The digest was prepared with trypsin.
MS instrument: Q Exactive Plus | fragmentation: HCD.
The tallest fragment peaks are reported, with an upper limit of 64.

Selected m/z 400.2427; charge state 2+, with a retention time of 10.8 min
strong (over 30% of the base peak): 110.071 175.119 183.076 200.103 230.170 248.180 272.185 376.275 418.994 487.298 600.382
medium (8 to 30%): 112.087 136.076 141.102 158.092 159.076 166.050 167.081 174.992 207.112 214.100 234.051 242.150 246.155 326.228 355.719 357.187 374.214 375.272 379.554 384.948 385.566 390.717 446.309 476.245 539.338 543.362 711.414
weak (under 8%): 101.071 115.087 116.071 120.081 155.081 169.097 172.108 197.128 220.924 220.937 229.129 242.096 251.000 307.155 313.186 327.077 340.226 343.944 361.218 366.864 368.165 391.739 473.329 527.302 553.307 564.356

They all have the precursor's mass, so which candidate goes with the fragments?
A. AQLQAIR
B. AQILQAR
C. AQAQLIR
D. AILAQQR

Select B (AQILQAR).

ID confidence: 99%
Peak labels: 600.382 [y(5)] | 200.103 [b(2)] | 175.119 [y(1)] | 487.298 [y(4)] | 183.076 [b(2)-NH3] | 374.214 [y(3)] | 711.414 [y(6)-NH3] | 158.092 [y(1)-NH3] | 246.155 [y(2)] | 112.087 [imm R-NH3] | 357.187 [y(3)-NH3] | 101.071 [imm Q] | 313.186 [b(3)] | 172.108 [a(2)] | 229.129 [y(2)-NH3]